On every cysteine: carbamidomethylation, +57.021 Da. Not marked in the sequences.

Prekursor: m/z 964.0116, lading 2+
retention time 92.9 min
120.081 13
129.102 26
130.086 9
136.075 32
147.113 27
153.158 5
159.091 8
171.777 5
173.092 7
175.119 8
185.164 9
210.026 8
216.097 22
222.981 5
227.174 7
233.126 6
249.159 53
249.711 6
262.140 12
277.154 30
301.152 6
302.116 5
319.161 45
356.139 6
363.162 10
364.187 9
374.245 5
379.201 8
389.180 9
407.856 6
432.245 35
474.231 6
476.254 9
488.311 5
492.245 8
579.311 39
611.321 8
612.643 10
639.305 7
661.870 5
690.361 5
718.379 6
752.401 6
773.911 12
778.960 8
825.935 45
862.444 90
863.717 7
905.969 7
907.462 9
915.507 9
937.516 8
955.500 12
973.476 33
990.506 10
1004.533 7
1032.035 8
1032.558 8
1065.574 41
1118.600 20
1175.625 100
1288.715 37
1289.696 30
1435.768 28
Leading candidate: LYSQFLGKQPWFLGDK (near certain)
Chemical formula: C94H135N21O23 | Calculated mass: 1926.0040 Da | Share of listed intensity explained: 79% | From protein: Glutathione S-transferase Mu 2 (GSTM2, P28161) | Order taken from the database: P10-W11
Labelled peaks:
ion	m/z
y10	1175.625
y7	862.444
a2	249.159
y3	319.161
y14(2+)	825.935
b9	1065.574
y5	579.311
y11	1288.715
y4	432.245
y8-17	973.476
imm. Y	136.075
b2	277.154
y12	1435.768
y1	147.113
y1-18	129.102
int SQ	216.097
y9	1118.600
imm. F	120.081
y2	262.140
precursor-17(2+)	955.500
y13-17(2+)	773.911
y8	990.506
y15(2+)	907.462
y1-17	130.086
int SQFL	476.254
b3	364.187
imm. W	159.091
b4	492.245
a5	611.321
b8	937.516
b5	639.305
b6	752.401
b4-18	474.231
y3-18	301.152

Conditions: Sample species: Homo sapiens. Sample conditions: strain: HEK293; material: cells; method: affinity purification LC-MS/MS, Q Exactive. Digested with trypsin. The fragmentation method was HCD.